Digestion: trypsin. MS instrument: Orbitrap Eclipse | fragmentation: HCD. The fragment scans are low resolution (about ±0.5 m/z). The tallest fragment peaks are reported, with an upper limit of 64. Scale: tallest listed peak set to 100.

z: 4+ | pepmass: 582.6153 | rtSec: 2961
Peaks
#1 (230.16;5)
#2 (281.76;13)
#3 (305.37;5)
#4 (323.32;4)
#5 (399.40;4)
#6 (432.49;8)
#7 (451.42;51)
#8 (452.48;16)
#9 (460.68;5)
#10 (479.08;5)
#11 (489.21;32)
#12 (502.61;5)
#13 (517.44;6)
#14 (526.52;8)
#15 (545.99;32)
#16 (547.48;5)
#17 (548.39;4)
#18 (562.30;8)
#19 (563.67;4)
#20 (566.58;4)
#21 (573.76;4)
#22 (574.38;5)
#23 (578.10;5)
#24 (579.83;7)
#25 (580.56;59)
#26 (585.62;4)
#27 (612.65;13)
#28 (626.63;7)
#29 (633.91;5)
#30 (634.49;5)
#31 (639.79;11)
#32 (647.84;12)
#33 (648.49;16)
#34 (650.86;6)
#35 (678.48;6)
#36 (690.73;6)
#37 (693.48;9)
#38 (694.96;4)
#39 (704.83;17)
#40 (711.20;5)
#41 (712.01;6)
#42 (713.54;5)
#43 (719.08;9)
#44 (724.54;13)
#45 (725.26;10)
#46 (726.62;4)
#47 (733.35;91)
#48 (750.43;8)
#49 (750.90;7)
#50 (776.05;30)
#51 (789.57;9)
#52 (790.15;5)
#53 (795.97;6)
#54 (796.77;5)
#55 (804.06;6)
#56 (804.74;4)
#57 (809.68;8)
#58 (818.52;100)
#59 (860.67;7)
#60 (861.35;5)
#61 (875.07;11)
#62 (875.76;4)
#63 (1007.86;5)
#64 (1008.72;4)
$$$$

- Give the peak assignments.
  y(1)+ +K[+304.2071] 451.42
y(2)+ +E 580.56
y(3)+ +L 693.48
y(4)+ +G 750.43
b(8)++ 612.65
b(9)++ +A 647.84
b(10)++ +L 704.83
b(11)++ +G 733.35
b(11)+++ 489.21
b(12)++ +L 789.57
b(13)+++ +G 545.99
y(2)-H2O+ 562.30
y(5)++ or b(9)+++ 432.49
y(1)+ isotope 452.48

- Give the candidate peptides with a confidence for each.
  [+304.2071]-RPRPIEGLALGLGLEK[+304.2071]
Confidence: very high, 99%

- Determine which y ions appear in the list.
  y1, y2, y3 and y4.

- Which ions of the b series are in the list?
  b8, b9, b10, b11, b12 and b13.

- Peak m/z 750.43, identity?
  m/z 750.43, ion y(4)+, the last 4 residues (GLEK), charge 1+.